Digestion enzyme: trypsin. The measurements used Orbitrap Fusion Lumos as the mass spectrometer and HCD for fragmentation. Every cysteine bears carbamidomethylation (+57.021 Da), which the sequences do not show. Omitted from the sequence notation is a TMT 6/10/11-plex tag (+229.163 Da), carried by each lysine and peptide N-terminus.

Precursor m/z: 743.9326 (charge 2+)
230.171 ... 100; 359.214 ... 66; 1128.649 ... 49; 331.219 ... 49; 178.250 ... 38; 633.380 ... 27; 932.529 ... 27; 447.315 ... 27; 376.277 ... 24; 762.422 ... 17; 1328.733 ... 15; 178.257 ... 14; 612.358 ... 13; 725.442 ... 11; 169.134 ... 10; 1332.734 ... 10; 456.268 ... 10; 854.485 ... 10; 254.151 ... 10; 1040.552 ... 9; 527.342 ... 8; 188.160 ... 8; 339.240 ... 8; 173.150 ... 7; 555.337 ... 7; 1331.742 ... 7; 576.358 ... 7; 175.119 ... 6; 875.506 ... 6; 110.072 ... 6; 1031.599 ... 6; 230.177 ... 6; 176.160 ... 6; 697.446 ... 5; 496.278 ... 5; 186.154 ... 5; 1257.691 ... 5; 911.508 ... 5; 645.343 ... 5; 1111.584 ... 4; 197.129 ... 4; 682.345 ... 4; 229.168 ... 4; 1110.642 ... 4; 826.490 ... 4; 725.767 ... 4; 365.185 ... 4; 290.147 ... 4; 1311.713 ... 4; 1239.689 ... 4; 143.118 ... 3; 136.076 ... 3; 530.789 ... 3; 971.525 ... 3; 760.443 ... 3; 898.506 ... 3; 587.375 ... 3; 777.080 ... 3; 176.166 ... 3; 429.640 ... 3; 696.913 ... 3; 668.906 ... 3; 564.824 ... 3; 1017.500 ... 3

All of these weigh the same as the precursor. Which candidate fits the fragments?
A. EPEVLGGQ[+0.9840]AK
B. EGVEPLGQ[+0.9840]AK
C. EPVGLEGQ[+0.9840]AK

C, peptide EPVGLEGQ[+0.9840]AK.

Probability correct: 99%
Explained peaks: y1 +K = 376.277 | y2 +A = 447.315 | y3 +Q[+0.9840] = 576.358 | y4 +G = 633.380 | y5 +E = 762.422 | y6 +L = 875.506 | y7 +G = 932.529 | y8 +V = 1031.599 | y9 +P = 1128.649 | y9^2 = 564.824 | b1 +E = 359.214 | b2 +P = 456.268 | b3 +V = 555.337 | b4 +G = 612.358 | b5 +L = 725.442 | b6 +E = 854.485 | b7 +G = 911.508 | b8 +Q[+0.9840] = 1040.552 | b9 +A = 1111.584 | y9-18 = 1110.642 | a1 = 331.219 | a3 = 527.342 | a5 = 697.446 | a6 = 826.490 | int(PV-28) = 169.134 | int(PV) = 197.129 | int(PVG) = 254.151 | int(PVGLE) = 496.278 | cleaved tag = 230.171